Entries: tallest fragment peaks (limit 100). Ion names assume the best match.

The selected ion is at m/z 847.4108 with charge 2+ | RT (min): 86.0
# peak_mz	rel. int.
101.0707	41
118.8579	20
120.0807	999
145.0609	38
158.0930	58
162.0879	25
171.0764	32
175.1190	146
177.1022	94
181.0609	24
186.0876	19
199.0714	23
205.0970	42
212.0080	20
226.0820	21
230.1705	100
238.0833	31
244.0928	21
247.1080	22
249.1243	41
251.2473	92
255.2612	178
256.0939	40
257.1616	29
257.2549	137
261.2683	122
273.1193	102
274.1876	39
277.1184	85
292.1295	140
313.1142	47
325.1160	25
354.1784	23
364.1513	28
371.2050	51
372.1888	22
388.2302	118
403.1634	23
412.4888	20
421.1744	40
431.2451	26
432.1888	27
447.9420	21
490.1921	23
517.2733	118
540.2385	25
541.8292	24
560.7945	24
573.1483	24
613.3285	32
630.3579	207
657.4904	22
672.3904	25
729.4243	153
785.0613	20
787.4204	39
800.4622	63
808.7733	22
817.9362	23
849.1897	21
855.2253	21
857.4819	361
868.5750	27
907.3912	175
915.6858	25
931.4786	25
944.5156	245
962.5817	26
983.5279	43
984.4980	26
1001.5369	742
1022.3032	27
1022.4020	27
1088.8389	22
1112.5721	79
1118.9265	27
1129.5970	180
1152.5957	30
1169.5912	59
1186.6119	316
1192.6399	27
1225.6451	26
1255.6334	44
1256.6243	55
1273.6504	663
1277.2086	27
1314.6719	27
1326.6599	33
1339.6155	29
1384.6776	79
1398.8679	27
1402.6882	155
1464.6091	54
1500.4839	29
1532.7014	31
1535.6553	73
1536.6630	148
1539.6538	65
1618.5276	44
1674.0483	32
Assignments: 175.1190 is y1 +R; 274.1876 is y2 +V; 388.2302 is y3 +N; 517.2733 is y4 +E; 630.3579 is y5 +I; 729.4243 is y6 +V; 800.4622 is y7 +A; 857.4819 is y8 +G; 944.5156 is y9 +S; 1001.5369 is y10 +G; 1129.5970 is y11 +Q; 1186.6119 is y12 +G; 1273.6504 is y13 +S; 1402.6882 is y14 +E; 145.0609 is b2 +SG; 292.1295 is b3 +F; 421.1744 is b4 +E; 158.0930 is y1-17; 257.1616 is y2-17; 371.2050 is y3-17; 613.3285 is y5-17; 983.5279 is y10-18; 1112.5721 is y11-17; 1169.5912 is y12-17; 1255.6334 is y13-18; 1256.6243 is y13-17; 1384.6776 is y14-18; 403.1634 is b4-18; 490.1921 is b5-18; 177.1022 is int GF-28; 186.0876 is int GQ; 205.0970 is int GF; 226.0820 is int EN-18; 244.0928 is int EN; 249.1243 is int FE-28; 273.1193 is int SGQ; 277.1184 is int FE; 364.1513 is int FES; 101.0707 is imm. Q; 120.0807 is imm. F
Putative IDs: {"SGFESGQGSGAVIENVR": "99%"}
Calculated mass: 1692.8067 Da
Explained intensity: 70%
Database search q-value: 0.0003
Precursor neutral mass: 1692.807 Da
Order not fixed by the main ion series: S1-G2

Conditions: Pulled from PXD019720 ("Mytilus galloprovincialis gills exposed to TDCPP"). Derived from Mytilus galloprovincialis. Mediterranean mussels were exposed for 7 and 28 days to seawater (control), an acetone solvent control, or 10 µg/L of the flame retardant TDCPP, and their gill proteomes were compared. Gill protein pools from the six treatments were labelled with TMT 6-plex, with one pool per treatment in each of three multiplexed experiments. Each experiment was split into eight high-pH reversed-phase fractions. Proteins were subjected to digestion with trypsin. Measurements were performed with LTQ Orbitrap Elite as the instrument.